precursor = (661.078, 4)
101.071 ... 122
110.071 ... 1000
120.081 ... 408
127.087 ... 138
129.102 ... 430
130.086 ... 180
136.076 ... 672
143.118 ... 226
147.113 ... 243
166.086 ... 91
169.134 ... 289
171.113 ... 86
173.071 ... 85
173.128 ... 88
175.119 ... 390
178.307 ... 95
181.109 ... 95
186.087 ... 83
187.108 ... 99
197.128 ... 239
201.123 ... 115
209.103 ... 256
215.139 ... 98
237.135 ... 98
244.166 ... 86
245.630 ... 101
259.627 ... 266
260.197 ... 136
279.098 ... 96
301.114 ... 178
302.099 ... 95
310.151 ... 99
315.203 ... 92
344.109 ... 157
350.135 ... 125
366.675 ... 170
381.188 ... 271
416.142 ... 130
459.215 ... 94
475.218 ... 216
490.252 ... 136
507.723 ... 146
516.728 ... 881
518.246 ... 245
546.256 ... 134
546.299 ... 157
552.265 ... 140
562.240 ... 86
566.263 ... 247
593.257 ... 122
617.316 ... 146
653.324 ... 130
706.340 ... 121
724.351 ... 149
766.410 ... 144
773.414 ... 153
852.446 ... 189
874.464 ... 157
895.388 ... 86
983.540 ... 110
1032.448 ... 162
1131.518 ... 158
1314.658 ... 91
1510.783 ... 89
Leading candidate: HATAHVN(deam)GQDVPVYDAIKDDAYLK (0.98)
Modifications: deamidation on N7
Molecular formula: C117H177N31O39
Share of listed intensity explained: 70%
Backbone bonds with an ion: 14 of 23
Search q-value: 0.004
Protein's organism: Scylla paramamosain
Measured neutral mass: 2640.283 Da
Annotated peaks:
  101.071 immonium Q
  110.071 immonium H
  129.102 y1-H2O
  130.086 y1-NH3
  136.076 immonium Y
  147.113 y1
  169.134 int VP-CO
  181.109 a2
  186.087 int GQ
  197.128 int VP
  209.103 b2
  237.135 int HV
  259.627 b5++
  260.197 y2
  279.098 int YD
  301.114 int N(deam)GQ
  302.099 int DDA
  310.151 b3
  350.135 int YDA
  366.675 b7++
  381.188 b4
  416.142 int N(deam)GQD
  459.215 b9++
  475.218 int PVYD
  490.252 a5
  507.723 b10-H2O++
  516.728 b10++
  518.246 b5
  546.256 int PVYDA
  566.263 b11++
  617.316 b6
  706.340 y6-H2O
  724.351 y6
  852.446 y7
  1032.448 b10
  1131.518 b11
  1314.658 y11
  1510.783 y13

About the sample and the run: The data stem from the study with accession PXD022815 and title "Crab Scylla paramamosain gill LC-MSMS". Sample from Scylla paramamosain. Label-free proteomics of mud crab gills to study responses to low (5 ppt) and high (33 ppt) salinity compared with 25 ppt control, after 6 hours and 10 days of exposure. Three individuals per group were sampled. Enzyme used for proteolysis: trypsin. Spectra from Orbitrap Fusion Lumos, fragmentation method HCD.